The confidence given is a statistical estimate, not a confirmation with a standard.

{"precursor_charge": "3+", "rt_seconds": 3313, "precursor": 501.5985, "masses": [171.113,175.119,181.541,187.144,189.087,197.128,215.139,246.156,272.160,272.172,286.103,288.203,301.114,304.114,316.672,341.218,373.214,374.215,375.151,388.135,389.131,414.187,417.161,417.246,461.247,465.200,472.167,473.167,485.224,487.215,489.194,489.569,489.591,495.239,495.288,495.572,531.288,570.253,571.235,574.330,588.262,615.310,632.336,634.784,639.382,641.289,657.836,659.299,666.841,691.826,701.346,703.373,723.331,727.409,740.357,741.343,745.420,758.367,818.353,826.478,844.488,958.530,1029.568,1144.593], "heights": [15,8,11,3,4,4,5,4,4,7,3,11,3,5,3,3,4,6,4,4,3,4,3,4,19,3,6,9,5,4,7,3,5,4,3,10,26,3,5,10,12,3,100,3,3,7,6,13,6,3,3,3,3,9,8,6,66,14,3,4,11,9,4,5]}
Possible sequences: {"GITSDANVLTNELR": "99%"}
PTMs: none | Error: +0.0 ppm | Intensity explained: 69% | Bonds covered: 12 of 13 | From protein: Proteasome subunit alpha type-4 (PSMA4, P25789) | Position in protein: 78-91 | Species: Homo sapiens | Neutral mass: 1501.774 Da | Cleavage: one end was not made by the enzyme | Order not shown by the fragments: G1-I2
What each peak is: {"175.119": "y1", "288.203": "y2", "417.246": "y3", "531.288": "y4", "632.336": "y5", "316.672": "y5(2+)", "745.420": "y6", "373.214": "y6(2+)", "844.488": "y7", "958.530": "y8", "1029.568": "y9", "1144.593": "y10", "666.841": "y12(2+)", "171.113": "b2", "272.160": "b3", "659.299": "b7", "758.367": "b8", "615.310": "y5-17", "727.409": "y6-18", "826.478": "y7-18", "657.836": "y12-18(2+)", "641.289": "b7-18", "740.357": "b8-18", "741.343": "b8-17", "187.144": "internal IT-28", "189.087": "internal TS", "197.128": "internal IT-18", "215.139": "internal IT", "286.103": "internal TSD-18", "301.114": "internal DAN", "304.114": "internal TSD", "375.151": "internal TSDA"}

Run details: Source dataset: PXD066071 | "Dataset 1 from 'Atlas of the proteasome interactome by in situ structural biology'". In terms of species, the sample is from Homo sapiens. Recorded for this sample: treatment: in situ SDA crosslinking with UV; fraction: SEC fraction 9. Peptides were produced with trypsin as the protease. The instrument used was Orbitrap Eclipse.